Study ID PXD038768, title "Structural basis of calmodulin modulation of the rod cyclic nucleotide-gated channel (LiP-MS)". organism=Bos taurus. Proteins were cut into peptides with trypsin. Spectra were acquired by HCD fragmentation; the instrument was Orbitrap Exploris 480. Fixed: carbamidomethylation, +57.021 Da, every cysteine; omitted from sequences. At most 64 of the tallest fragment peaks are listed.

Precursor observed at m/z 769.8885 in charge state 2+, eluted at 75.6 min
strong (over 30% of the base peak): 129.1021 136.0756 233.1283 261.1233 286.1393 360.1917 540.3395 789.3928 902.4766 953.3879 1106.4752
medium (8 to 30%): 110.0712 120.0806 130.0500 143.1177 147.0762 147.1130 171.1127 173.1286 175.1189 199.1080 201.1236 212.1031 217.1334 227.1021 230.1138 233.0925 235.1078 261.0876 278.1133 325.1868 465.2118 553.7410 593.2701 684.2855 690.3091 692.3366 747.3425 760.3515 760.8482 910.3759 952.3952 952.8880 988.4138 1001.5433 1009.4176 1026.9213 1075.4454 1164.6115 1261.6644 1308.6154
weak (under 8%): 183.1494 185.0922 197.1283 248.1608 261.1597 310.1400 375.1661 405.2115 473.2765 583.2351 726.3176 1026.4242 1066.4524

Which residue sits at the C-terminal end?
Lysine (K).

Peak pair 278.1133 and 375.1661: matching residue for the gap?
Delta = 97.0528; match: proline (P) (residue mass 97.0528).

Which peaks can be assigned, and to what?
y1-18	129.1021
Imm-Y	136.0756
y1	147.1130
b2-17	261.0876
b2	278.1133
internal PVQ	325.1868
internal PYV	360.1917
b3	375.1661
y4	465.2118
internal PYVL	473.2765
y5	593.2701
y6	692.3366
y7	789.3928
y8	902.4766
y9	1001.5433
y10	1164.6115
y11	1261.6644

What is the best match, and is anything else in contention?
YNPYVLPVQCTGK
Confidence: very high
Other candidates: none in contention

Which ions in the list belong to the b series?
b2 and b3.

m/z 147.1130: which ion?
Identity of m/z 147.1130: y1 - the last residue (K), charge 1+.

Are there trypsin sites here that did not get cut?
No, none.

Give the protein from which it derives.
Sodium/potassium-transporting ATPase subunit beta (ATP1B1, G3MWR4), residues 204 to 216.